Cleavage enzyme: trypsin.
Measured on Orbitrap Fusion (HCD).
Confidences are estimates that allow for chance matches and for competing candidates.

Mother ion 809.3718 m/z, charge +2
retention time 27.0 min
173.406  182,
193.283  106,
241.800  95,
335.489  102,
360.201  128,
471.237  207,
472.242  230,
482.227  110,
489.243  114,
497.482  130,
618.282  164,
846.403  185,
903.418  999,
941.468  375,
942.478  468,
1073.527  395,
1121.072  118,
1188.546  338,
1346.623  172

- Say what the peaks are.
  360.201 is y3, 489.243 is y4, 618.282 is y5, 846.403 is y7, 903.418 is y8, 1073.527 is y10, 1188.546 is y11, 1346.623 is y13, 471.237 is y4-H2O

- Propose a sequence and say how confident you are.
  GDVGTDGLGLDEEGQR, 0.99

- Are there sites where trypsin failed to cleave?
  Missed sites: 0.

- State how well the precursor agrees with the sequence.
  The calculated m/z is 809.3712, so the error is +0.8 ppm.